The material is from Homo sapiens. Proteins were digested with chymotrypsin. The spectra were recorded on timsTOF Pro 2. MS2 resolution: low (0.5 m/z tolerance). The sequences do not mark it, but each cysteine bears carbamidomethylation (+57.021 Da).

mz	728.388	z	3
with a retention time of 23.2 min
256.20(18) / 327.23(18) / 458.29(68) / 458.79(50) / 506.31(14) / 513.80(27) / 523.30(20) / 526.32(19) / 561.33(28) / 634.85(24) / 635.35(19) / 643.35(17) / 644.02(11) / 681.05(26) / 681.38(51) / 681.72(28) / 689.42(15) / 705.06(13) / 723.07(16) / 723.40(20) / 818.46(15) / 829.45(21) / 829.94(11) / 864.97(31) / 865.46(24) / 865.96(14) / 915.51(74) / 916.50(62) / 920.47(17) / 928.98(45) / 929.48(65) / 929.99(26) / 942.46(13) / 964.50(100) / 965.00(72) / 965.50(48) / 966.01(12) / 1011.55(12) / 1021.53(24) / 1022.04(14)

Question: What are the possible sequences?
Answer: AAIAQADRLTQEPESIRKW
Estimated confidence: near certain, 99%

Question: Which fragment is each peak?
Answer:
| m/z | ion |
|---|---|
| 256.20 | b3 |
| 327.23 | b4 |
| 458.29 | y7²⁺ |
| 506.31 | b10²⁺ |
| 526.32 | b6 |
| 561.33 | b11-H2O²⁺ |
| 634.85 | b12²⁺ |
| 681.38 | y17³⁺ |
| 689.42 | y5 |
| 705.06 | y18³⁺ |
| 818.46 | y6 |
| 829.45 | y13²⁺ |
| 864.97 | y14²⁺ |
| 915.51 | y7 |
| 929.48 | y15²⁺ |
| 964.50 | y16²⁺ |
| 1011.55 | b10 |
| 1021.53 | y17²⁺ |

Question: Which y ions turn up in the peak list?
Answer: y5, y6, y7, y13, y14, y15, y16, y17 and y18.

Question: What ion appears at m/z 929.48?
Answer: For m/z 929.48, the assignment is y15²⁺: the last 15 residues (QADRLTQEPESIRKW), charge 2+.

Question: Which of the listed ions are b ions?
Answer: b3, b4, b6, b10 and b12.